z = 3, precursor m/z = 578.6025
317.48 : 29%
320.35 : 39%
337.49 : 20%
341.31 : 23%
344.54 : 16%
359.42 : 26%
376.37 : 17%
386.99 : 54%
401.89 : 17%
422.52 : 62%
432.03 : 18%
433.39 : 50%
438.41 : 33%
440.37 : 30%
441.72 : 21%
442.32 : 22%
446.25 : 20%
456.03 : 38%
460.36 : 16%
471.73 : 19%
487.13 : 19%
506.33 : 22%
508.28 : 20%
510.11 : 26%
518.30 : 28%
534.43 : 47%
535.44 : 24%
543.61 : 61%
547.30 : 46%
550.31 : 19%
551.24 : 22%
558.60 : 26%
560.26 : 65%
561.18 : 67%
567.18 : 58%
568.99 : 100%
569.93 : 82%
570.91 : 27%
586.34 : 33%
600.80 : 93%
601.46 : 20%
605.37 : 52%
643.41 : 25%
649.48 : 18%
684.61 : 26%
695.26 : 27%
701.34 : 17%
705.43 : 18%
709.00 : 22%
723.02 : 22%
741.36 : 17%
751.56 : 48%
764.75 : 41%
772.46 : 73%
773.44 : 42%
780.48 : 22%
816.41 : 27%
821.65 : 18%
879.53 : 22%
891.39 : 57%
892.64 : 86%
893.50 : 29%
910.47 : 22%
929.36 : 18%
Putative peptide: TAQDAVDAAGDNATSAQK
Conf.: near certain
Formula: C68H112N22O31 | Calculated mass: 1732.7864 Da | Mass error: -0.4 ppm | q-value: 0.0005 | Measured neutral mass: 1732.786 Da | Order taken from the database: T1-V6, G10-N12, S15-K18
Assignments: 600.80 b13++, 772.46 b8+, 422.52 b9++, 891.39 y9+, 605.37 y6+, 433.39 y4+, 534.43 y5+, 773.44 b8+ 13C, 586.34 b6+, 446.25 y9++, 508.28 b11++ or y11-H2O++, 701.34 b7+

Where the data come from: Species listed for the study: Bathymodiolus thermophilus and Bathymodiolus azoricus. The sample: material: gill tissue. The peptides result from digestion with trypsin. MS2 resolution: low (0.5 m/z tolerance).